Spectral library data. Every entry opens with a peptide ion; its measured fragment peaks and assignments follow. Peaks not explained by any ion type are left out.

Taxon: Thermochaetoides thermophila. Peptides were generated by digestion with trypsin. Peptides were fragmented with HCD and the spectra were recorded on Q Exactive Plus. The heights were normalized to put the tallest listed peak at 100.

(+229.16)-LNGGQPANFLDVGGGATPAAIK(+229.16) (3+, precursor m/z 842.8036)
120.0805 14 imm(F)
141.1019 24 internal-PA-CO
169.0968 40 internal-PA
171.1124 5 internal-TP-CO
199.1072 9 internal-TP
230.1696 29 whole tag
240.1337 27 internal-PAA
252.1337 9 internal-ATP-H2O
270.1439 6 internal-ATP
283.1386 14 internal-GQP
341.1801 5 internal-ATPA
343.2537 6 b1
364.7464 8 y5^2+
376.2749 37 y1
430.2061 5 internal-PANF
489.3589 18 y2
490.2301 5 internal-NFLD
560.3956 20 y3
571.3381 6 b4
631.4341 12 y4
658.3186 15 internal-PANFLD
671.4026 10 a5
699.3976 100 b5
728.4858 90 y5
829.5331 18 y6
867.4918 23 b7
900.5726 6 y7
957.5928 8 y8
981.5300 29 b8
1014.6209 9 y9
1053.6217 6 y10-H2O
1071.6359 25 y10
1128.5978 15 b9
1241.6827 7 b10
1285.7338 5 y12
1356.7064 18 b11
P(correct): 0.99

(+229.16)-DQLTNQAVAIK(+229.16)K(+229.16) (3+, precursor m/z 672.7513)
230.1695 100 whole tag
345.1961 34 b1
376.2747 64 y1
423.8100 18 y3^2+
445.2608 8 a2
459.3297 30 y4^2+
473.2543 23 b2
508.8642 23 y5^2+
544.3842 13 y6^2+
558.3401 12 a3
586.3383 32 b3
608.4114 9 y7^2+
665.4329 20 y8^2+
666.7466 26 prec-H2O^3+
667.0762 63 prec-NH3^3+
687.3843 31 b4
715.9575 30 y9^2+
733.5326 45 y2
772.5002 18 y10^2+
801.4308 28 b5
820.9898 24 b11^2+
836.5306 18 y11^2+
837.0326 22 y11^2+ 13C
846.6165 25 y3
917.6538 66 y4
1000.5209 41 b7
1016.7241 27 y5
1087.7635 18 y6
1099.5911 22 b8
1170.6302 16 b9
P(correct): 0.99

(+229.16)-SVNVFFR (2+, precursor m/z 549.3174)
112.0867 4 imm(R-NH3)
120.0805 63 imm(F)
158.0920 12 y1-NH3
175.1185 61 y1
214.1178 2 internal-VN
230.1696 32 whole tag
267.1481 7 internal-FF-CO
289.2065 6 a1
295.1431 5 internal-FF
305.1599 26 y2-NH3
317.2009 16 b1
322.1860 7 y2
388.2738 5 a2
416.2690 12 b2
452.2282 11 y3-NH3
469.2544 6 y3
502.3147 3 a3
530.3123 65 b3
540.3112 10 prec-H2O^2+
540.8100 12 prec-NH3^2+
568.3221 6 y4
601.3859 26 a4
629.3806 100 b4
665.3373 5 y5-NH3
682.3664 12 y5
748.4533 12 a5
759.4263 3 b5-NH3
776.4489 77 b5
781.4338 17 y6
895.5236 7 a6
923.5184 17 b6
P(correct): 0.99

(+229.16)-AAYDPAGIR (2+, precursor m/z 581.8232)
136.0753 1 imm(Y)
143.1174 1 internal-GI-CO
158.0916 2 y1-NH3
171.1124 1 internal-GI
175.1185 10 y1
226.1184 2 internal-PAG
230.1696 14 whole tag
271.1758 1 y2-NH3
273.2114 2 a1
301.2064 6 b1
328.1971 3 y3-NH3
339.2017 1 internal-PAGI
344.2492 1 a2
372.2435 5 b2
496.2860 5 y5-NH3
507.3101 1 a3
513.3129 100 y5
535.3063 4 b3
650.3332 88 b4
747.3872 2 b5
790.4295 1 a6
818.4240 4 b6
862.4366 4 y8
875.4440 10 b7
988.5269 2 b8
P(correct): 0.99

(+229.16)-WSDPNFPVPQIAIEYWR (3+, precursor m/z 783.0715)
120.0805 49 imm(F)
136.0753 3 imm(Y)
159.0911 3 imm(W)
169.1333 13 internal-PV-CO
175.1187 6 y1
197.1281 5 internal-PV
198.1232 7 internal-PQ-CO
212.1025 9 internal-PN
226.1182 34 internal-PQ
230.1698 8 whole tag
339.2017 10 internal-PQI
344.1709 3 y2-NH3
361.1987 3 y2
410.2387 10 internal-PQIA
416.2484 5 b1
503.2804 5 b2
524.2607 9 y3
530.7812 3 y8-H2O^2+
579.8007 5 y9-NH3^2+
588.3126 10 y9^2+
600.2972 3 b3-H2O
618.3074 71 b3
653.3032 11 y4
715.3594 7 b4
766.3876 15 y5
801.4068 7 a5
829.4033 84 b5
837.4242 37 y6
948.4768 26 a6
950.5073 38 y7
959.4430 4 b6-NH3
976.4713 54 b6
1061.5428 6 y8-NH3
1073.5254 6 b7
1078.5660 11 y8
1144.5964 9 a8
1155.5648 3 b8-NH3
1158.5934 3 y9-NH3
1172.5913 19 b8
1175.6184 100 y9
1274.6906 5 y10
1371.7396 17 y11
P(correct): 0.99

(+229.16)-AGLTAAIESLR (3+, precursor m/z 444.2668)
115.0864 3 internal-AA-CO
143.0811 2 internal-AA
145.0968 2 internal-TA-CO
157.1332 14 internal-AI-CO
158.0920 7 y1-NH3
173.0917 2 internal-TA
173.1281 6 internal-SL-CO
175.1186 24 y1
185.1281 5 internal-AI
199.0711 2 internal-ES-H2O
201.1230 4 internal-SL
215.1386 4 internal-LT
217.0813 2 internal-ES
230.1697 5 whole tag
243.1333 4 internal-IE
271.1759 7 y2-NH3
273.2118 2 a1
288.2022 5 y2
301.2065 6 b1
309.1837 2 y5^2+
312.1544 3 internal-IES-H2O
330.1653 2 internal-IES
330.2332 2 a2
357.2238 3 y3-H2O
358.2072 4 y3-NH3
358.2282 34 b2
375.2339 40 y3
471.3117 47 b3
486.2660 13 y4-H2O
487.2514 3 y4-NH3
504.2766 100 y4
544.3649 7 a4
554.3488 55 b4-H2O
572.3593 64 b4
615.4017 13 a5
617.3605 62 y5
625.3860 12 b5-H2O
643.3965 75 b5
670.3873 2 y6-H2O
686.4390 8 a6
688.3976 46 y6
696.4234 4 b6-H2O
714.4337 45 b6
759.4350 18 y7
P(correct): 0.99